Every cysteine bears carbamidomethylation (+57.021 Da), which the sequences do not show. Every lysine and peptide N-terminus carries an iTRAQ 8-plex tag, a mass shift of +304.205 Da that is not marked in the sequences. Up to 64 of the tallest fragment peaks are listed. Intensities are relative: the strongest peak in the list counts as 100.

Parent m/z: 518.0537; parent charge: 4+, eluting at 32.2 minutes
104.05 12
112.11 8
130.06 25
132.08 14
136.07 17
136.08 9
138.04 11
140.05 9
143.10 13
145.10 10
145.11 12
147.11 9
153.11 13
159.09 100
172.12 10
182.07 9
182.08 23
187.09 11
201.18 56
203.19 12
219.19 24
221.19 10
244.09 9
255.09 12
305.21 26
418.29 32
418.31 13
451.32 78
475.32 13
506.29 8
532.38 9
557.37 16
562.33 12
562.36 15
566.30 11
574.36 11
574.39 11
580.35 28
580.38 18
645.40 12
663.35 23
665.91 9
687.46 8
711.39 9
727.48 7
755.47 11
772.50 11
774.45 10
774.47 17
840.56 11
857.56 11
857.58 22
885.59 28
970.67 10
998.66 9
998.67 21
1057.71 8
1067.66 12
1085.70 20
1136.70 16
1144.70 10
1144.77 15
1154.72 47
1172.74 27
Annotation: immonium W (159.09) | y1 (451.32) | b8-H2O (1154.72) | b1 (418.29) | y2 (580.35) | b5 (885.59) | b8 (1172.74) | cleaved tag (305.21) | b7 (1085.70) | b2-NH3 (557.37) | y2-H2O (562.36) | immonium M (104.05) | b2 (574.39) | b4-NH3 (755.47) | b4 (772.50) | a6 (970.67) | b6 (998.66)
Best hit: LRPTIISSWMEK
P(correct): 99%
PTMs: only the fixed ones; Elemental formula: C80[13C]14H157N23[15N]2O24S; Share of listed intensity explained: 43%; Precursor neutral mass: 2068.186 Da

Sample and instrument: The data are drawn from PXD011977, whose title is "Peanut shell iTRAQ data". Sample from Arachis hypogaea. The protein sample was treated with trypsin for digestion. Instrument = TripleTOF 5600.